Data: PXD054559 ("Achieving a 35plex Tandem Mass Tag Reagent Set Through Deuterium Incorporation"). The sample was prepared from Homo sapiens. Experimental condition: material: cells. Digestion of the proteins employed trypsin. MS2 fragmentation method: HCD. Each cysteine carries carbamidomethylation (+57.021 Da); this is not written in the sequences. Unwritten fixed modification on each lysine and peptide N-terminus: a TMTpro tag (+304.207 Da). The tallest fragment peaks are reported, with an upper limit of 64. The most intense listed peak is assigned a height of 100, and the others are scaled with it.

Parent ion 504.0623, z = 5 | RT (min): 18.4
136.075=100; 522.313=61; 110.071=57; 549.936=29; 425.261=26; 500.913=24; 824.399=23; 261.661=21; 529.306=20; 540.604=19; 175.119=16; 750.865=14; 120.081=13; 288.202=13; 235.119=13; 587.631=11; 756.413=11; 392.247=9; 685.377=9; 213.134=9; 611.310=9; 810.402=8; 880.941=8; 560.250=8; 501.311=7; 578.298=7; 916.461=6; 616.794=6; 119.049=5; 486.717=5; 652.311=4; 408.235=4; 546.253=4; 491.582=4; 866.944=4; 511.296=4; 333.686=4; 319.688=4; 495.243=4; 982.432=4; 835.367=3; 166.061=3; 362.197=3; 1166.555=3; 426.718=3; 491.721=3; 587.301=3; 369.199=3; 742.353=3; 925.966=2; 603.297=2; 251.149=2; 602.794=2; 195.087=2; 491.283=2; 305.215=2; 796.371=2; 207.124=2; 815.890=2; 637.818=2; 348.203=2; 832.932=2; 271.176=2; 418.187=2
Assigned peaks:
110.07  immonium H
120.08  immonium F
136.08  immonium Y
175.12  y1
195.09  int(HG)
207.12  int(PH-CO)
213.13  y3++
235.12  int(PH)
251.15  int(HL)
261.66  y4++
271.18  y2-NH3
288.20  y2
305.22  whole tag
333.69  b3++
348.20  int(PHL)
362.20  b4++
392.25  b1
408.24  y3-NH3
425.26  y3
426.72  b5++
495.24  b6++
500.91  b10+++
501.31  a2
511.30  b2-H2O
522.31  y4
529.31  b2
549.94  b11+++
587.63  b12+++
611.31  b13+++
637.82  b8++
685.38  y5
742.35  b10-NH3++
750.87  b10++
756.41  y6
815.89  b11-NH3++
824.40  b11++
832.93  y13++
880.94  b12++
916.46  b13++
925.97  y15++
Best match: SHHGEHERPEFIAYPHLR (firm, 99%)
Modifications: only the fixed ones; Precursor error: -1.7 ppm; Intensity explained: 83%; Measured neutral mass: 2515.275 Da; Residues whose order the peaks leave open: E7-R8, P9-E10